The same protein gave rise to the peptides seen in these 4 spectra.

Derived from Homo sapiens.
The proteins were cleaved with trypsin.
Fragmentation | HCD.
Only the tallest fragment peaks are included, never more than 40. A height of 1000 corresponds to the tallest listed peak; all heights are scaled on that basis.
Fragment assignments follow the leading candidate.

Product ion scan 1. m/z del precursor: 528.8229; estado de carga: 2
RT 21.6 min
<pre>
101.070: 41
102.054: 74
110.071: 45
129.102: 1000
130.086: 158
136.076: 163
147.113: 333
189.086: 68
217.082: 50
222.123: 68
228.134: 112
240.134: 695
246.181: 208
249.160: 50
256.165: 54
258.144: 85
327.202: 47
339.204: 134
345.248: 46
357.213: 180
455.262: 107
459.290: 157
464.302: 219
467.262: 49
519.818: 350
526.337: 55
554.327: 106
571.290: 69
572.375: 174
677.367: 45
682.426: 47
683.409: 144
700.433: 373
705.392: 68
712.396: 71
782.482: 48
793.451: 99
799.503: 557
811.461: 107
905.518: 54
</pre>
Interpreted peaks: 147.113: y1, 246.181: y2, 345.248: y3, 459.290: y4, 572.375: y5, 700.433: y6, 799.503: y7, 464.302: y8^2, 258.144: b2, 357.213: b3, 712.396: b6, 811.461: b7, 129.102: y1-18, 130.086: y1-17, 683.409: y6-17, 782.482: y7-17, 240.134: b2-18, 339.204: b3-18, 467.262: b4-18, 793.451: b7-18, 102.054: a1, 519.818: p-18^2, 228.134: int(VQ), 327.202: int(INV), 455.262: int(VQIN), 101.070: Q immonium
Peptide call: EKVQINVVK
Match confidence: confident, 99%

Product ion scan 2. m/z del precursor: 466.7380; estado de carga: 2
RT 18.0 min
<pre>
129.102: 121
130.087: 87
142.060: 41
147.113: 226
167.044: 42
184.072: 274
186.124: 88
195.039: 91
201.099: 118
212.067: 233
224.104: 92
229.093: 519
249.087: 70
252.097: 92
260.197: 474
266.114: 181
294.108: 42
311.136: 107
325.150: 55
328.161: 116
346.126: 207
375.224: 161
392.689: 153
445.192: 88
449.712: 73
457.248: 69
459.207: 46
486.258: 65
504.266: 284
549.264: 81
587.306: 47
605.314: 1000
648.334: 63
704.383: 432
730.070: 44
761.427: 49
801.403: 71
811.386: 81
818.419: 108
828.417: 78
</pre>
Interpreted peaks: 147.113: y1, 260.197: y2, 375.224: y3, 504.266: y4, 605.314: y5, 704.383: y6, 818.419: y7, 229.093: b2, 328.161: b3, 129.102: y1-18, 130.087: y1-17, 486.258: y4-18, 587.306: y5-18, 801.403: y7-17, 212.067: b2-17, 311.136: b3-17, 201.099: a2, 346.126: int(TED), 445.192: int(VTED), 459.207: int(TEDI)
Peptide call: NNVTEDIK
Match confidence: confident, 99%

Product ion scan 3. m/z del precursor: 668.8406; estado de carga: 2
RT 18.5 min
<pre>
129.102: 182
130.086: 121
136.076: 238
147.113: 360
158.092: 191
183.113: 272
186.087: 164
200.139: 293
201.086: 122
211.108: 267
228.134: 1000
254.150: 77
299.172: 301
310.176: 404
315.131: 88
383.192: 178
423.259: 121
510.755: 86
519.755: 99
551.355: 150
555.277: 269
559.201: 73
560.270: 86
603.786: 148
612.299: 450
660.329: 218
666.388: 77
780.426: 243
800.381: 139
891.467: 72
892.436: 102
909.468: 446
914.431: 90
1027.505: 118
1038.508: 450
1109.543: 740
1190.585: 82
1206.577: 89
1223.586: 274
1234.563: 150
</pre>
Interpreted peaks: 147.113: y1, 310.176: y2, 423.259: y3, 551.355: y4, 666.388: y5, 780.426: y6, 909.468: y7, 1038.508: y8, 519.755: y8^2, 1109.543: y9, 555.277: y9^2, 1223.586: y10, 612.299: y10^2, 228.134: b2, 299.172: b3, 1027.505: b9, 129.102: y1-18, 130.086: y1-17, 892.436: y7-17, 510.755: y8-18^2, 603.786: y10-17^2, 211.108: b2-17, 200.139: a2, 660.329: p-17^2, 158.092: int(NA-28), 186.087: int(NA), 201.086: int(AE), 315.131: int(NAE), 136.076: Y immonium
Peptide call: LNAEENDKLYK
Match confidence: confident, 99%

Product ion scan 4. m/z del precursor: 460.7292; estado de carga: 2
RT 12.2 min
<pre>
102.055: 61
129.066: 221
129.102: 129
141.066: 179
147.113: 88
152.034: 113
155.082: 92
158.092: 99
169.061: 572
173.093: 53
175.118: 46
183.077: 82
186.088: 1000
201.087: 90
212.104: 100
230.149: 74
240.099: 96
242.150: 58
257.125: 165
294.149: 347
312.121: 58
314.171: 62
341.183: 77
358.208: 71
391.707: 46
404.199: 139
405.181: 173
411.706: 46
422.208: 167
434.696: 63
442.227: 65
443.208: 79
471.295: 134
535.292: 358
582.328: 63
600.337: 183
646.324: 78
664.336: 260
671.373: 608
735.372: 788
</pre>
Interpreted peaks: 147.113: y1, 294.149: y2, 422.208: y3, 535.292: y4, 664.336: y5, 735.372: y6, 186.088: b2, 257.125: b3, 129.102: y1-18, 230.149: y2-64, 358.208: y3-64, 404.199: y3-18, 405.181: y3-17, 471.295: y4-64, 600.337: y5-64, 646.324: y5-18, 671.373: y6-64, 169.061: b2-17, 240.099: b3-17, 158.092: a2, 173.093: int(AE-28), 183.077: int(AE-18), 201.087: int(AE), 242.150: int(LQ), 314.171: int(AEL), 442.227: int(QAEL), 102.055: E immonium
Peptide call: GQAELQM[+15.9949]K
Match confidence: confident, 99%

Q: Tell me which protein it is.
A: Nesprin-2 (SYNE2, Q8WXH0).